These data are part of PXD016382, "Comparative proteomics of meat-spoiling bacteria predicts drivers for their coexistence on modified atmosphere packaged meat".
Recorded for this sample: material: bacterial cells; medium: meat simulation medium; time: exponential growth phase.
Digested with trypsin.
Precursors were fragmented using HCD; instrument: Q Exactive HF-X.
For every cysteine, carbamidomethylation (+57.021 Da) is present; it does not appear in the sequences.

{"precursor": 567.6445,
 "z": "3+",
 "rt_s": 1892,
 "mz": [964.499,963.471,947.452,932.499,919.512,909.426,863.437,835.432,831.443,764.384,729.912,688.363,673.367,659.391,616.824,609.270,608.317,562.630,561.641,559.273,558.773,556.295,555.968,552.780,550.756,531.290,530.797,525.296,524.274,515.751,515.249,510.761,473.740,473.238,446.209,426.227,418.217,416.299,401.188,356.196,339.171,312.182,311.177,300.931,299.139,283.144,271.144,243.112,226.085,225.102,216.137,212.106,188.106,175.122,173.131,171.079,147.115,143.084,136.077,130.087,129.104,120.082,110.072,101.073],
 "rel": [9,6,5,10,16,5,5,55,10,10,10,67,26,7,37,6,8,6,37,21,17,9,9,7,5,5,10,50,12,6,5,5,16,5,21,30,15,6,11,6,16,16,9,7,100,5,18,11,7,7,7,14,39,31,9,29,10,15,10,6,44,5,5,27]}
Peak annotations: 101.073 is a1 | 129.104 is y1-H2O | 130.087 is y1-NH3 | 147.115 is y1 | 225.102 is b2-H2O | 226.085 is b2-NH3 | 243.112 is b2 | 339.171 is b3-NH3 | 356.196 is b3 | 416.299 is y3 | 530.797 is y9++ | 561.641 is precursor-H2O+++ | 616.824 is y11++ | 659.391 is y5 | 673.367 is y12++ | 729.912 is y13++ | 831.443 is y7 | 932.499 is y8
Likeliest peptide: QNLLGDKTGDNEIRK, probability 0.99
Modifications: none
Chemical formula: C70H121N23O26
Monoisotopic mass: 1699.8853 Da
Bond coverage: 9 of 14